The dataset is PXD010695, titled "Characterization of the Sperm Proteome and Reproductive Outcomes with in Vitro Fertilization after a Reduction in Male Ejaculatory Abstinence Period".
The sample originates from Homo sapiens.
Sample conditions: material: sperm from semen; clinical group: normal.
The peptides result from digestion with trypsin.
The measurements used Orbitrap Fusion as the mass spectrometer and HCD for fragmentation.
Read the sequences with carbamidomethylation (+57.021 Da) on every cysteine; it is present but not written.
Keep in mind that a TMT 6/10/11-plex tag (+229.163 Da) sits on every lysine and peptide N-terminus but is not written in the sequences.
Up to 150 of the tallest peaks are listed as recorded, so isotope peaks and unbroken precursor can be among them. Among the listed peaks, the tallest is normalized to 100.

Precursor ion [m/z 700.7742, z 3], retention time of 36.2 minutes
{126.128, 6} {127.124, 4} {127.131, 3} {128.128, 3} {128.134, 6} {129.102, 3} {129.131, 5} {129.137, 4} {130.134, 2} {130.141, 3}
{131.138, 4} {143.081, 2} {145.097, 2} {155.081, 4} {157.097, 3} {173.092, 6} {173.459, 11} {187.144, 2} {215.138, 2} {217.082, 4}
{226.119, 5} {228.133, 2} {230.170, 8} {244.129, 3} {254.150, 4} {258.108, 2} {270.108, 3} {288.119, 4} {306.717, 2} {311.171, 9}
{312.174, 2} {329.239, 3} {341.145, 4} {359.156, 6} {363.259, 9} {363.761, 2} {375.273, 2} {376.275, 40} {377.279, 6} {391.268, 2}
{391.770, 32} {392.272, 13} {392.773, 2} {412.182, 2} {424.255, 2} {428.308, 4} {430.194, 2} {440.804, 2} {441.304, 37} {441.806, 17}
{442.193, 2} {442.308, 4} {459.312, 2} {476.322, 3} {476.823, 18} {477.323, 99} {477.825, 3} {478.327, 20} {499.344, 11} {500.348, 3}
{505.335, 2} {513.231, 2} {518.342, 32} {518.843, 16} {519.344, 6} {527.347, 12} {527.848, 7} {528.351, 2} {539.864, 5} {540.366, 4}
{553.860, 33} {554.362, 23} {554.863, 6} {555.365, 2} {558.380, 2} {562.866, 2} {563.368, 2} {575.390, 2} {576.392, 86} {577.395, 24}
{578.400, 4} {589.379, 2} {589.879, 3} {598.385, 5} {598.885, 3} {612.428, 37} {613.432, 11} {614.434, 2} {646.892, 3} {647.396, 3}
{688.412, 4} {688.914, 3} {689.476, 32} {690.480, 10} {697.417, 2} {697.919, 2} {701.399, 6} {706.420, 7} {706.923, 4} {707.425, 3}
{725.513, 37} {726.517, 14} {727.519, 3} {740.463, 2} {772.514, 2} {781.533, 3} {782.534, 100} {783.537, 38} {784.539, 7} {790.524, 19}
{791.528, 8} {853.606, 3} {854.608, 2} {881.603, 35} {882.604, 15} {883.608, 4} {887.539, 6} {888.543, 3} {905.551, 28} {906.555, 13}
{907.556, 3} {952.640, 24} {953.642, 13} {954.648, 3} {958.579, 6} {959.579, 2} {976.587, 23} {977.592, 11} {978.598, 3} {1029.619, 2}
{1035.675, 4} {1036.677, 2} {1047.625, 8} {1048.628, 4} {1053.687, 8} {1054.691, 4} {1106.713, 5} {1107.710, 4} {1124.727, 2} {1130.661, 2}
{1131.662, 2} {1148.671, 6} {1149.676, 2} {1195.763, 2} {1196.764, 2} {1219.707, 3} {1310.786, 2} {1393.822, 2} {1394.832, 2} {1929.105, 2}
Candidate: VVALIGVATAADTLVTK (confidence 0.99)
Modifications: only the fixed ones
Formula: C90[13C]8H172N20[15N]2O27
Calculated monoisotopic mass: 2099.2971 Da
Precursor mass error: +1.7 ppm
Backbone bonds with an ion: 16 of 16
Species: Homo sapiens
Stretches of unproven order: none
Matched peaks: 376.28 -> y1 | 477.32 -> y2 | 576.39 -> y3 | 689.48 -> y4 | 790.52 -> y5 | 905.55 -> y6 | 976.59 -> y7 | 1047.63 -> y8 | 1148.67 -> y9 | 1219.71 -> y10 | 329.24 -> b1 | 428.31 -> b2 | 499.34 -> b3 | 612.43 -> b4 | 725.51 -> b5 | 782.53 -> b6 | 881.60 -> b7 | 952.64 -> b8 | 1053.69 -> b9 | 1124.73 -> b10 | 1195.76 -> b11 | 1310.79 -> b12 | 459.31 -> y2-H2O | 558.38 -> y3-H2O | 772.51 -> y5-H2O | 887.54 -> y6-H2O | 958.58 -> y7-H2O | 1029.62 -> y8-H2O | 1130.66 -> y9-H2O | 1035.68 -> b9-H2O | 1106.71 -> b10-H2O | 1393.82 -> b13-H2O | 853.61 -> a7 | 129.10 -> int GV-CO | 143.08 -> int AA | 145.10 -> int AT-CO | 155.08 -> int AT-H2O | 157.10 -> int GV | 173.09 -> int AT | 187.14 -> int TL-CO | 215.14 -> int TL | 217.08 -> int DT | 226.12 -> int ATA-H2O | 228.13 -> int GVA | 244.13 -> int ATA | 258.11 -> int AAD | 270.11 -> int ADT-H2O | 288.12 -> int ADT | 359.16 -> int TAAD | 230.17 -> tag ion | 126.13 -> reporter | 127.12 -> reporter | 127.13 -> reporter | 128.13 -> reporter | 128.13 -> reporter | 129.13 -> reporter | 129.14 -> reporter | 130.13 -> reporter | 130.14 -> reporter | 131.14 -> reporter | 377.28 -> y1 13C | 478.33 -> y2 13C | 500.35 -> b3 13C | 577.40 -> y3 13C | 578.40 -> y3 13C2 | 613.43 -> b4 13C | 614.43 -> b4 13C2 | 690.48 -> y4 13C | 726.52 -> b5 13C | 727.52 -> b5 13C2 | 783.54 -> b6 13C | 784.54 -> b6 13C2 | 791.53 -> y5 13C | 854.61 -> a7 13C | 882.60 -> b7 13C | 883.61 -> b7 13C2 | 888.54 -> y6-H2O 13C | 906.56 -> y6 13C | 907.56 -> y6 13C2 | 953.64 -> b8 13C | 954.65 -> b8 13C2 | 959.58 -> y7-H2O 13C | 977.59 -> y7 13C | 978.60 -> y7 13C2 | 1036.68 -> b9-H2O 13C | 1048.63 -> y8 13C | 1054.69 -> b9 13C | 1107.71 -> b10-H2O 13C | 1131.66 -> y9-H2O 13C | 1149.68 -> y9 13C | 1196.76 -> b11 13C | 1394.83 -> b13-H2O 13C